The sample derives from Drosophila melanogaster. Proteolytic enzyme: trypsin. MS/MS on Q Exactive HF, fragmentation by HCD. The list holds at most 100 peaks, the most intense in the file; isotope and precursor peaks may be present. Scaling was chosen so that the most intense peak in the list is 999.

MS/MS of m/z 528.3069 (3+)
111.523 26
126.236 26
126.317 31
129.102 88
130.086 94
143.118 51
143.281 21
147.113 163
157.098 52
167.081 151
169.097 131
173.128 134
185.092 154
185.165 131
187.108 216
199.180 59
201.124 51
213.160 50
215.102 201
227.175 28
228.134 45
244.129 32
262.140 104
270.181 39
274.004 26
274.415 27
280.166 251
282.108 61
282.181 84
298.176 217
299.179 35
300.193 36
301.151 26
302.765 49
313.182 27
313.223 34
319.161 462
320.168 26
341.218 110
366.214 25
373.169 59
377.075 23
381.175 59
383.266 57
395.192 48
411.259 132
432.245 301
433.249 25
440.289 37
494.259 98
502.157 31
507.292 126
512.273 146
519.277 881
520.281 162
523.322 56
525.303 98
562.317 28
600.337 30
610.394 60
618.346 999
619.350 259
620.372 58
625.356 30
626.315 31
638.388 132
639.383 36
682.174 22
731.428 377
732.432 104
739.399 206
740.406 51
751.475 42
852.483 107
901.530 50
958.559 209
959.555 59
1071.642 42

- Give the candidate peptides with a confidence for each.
  VDPSIIGGLIVSIGDK
Confidence: 99%

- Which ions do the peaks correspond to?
  147.113 y1; 262.140 y2; 319.161 y3; 432.245 y4; 519.277 y5; 618.346 y6; 731.428 y7; 901.530 y9; 958.559 y10; 1071.642 y11; 215.102 b2; 512.273 b5; 625.356 b6; 739.399 b8; 852.483 b9; 129.102 y1-18; 130.086 y1-17; 244.129 y2-18; 301.151 y3-18; 600.337 y6-18; 381.175 b4-18; 494.259 b5-18; 187.108 a2; 157.098 int(PS-28); 167.081 int(PS-18); 173.128 int(SI-28); 185.092 int(PS); 185.165 int(IV-28); 199.180 int(II-28); 201.124 int(SI); 213.160 int(IV); 227.175 int(II); 228.134 int(IGG); 280.166 int(PSI-18); 282.181 int(IVS-18); 298.176 int(PSI); 300.193 int(IVS); 341.218 int(IIGG); 373.169 int(SIGD); 383.266 int(GLIV); 411.259 int(PSII); 525.303 int(PSIIGG); 299.179 int(PSI) M+1; 433.249 y4 M+1; 520.281 y5 M+1; 619.350 y6 M+1; 732.432 y7 M+1; 740.406 b8 M+1; 959.555 y10 M+1

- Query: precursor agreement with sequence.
  The deviation from the calculated m/z of 528.3065 is +0.7 ppm.

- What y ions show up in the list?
  y1, y2, y3, y4, y5, y6, y7, y9, y10 and y11.